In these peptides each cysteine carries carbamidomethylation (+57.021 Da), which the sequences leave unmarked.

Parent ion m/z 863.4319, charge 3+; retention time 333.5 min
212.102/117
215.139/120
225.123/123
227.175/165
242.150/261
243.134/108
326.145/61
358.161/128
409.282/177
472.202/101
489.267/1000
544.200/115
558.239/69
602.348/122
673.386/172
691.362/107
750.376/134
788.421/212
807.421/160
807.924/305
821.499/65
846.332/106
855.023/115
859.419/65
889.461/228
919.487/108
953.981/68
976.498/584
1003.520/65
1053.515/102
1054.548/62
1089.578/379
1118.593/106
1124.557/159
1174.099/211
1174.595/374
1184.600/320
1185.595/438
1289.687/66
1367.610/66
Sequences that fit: {"LEDAESSNPNLQSLLSTDALPSASK with an M+1 precursor": "good"}
Modified residues: none | Theoretical neutral mass: 2586.2661 Da | Explained intensity: 55% | Bonds covered: 11 of 24 | Protein match: Histone chaperone ASF1A (ASF1A, Q9Y294) | Position in protein: 160-184 | Organism: Homo sapiens | Precursor neutral mass: 2587.274 Da (M+1 peak) | Residues the ladder does not order: L1-E2, A4-E5, S6-Q12, S13-L14, P21-K25
Assignments:
int NP: 212.102
a2: 215.139
b2-H2O: 225.123
int LL: 227.175
int LQ: 242.150
b2: 243.134
int NPN: 326.145
b3: 358.161
y5: 489.267
b5: 558.239
y6: 602.348
y7: 673.386
y8: 788.421
y9: 889.461
y18-H2O++: 919.487
y10: 976.498
y11: 1089.578
y13: 1289.687
b13-H2O: 1367.610

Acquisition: The sample originates from Homo sapiens. Digestion enzyme: trypsin. How were the ions fragmented? By HCD.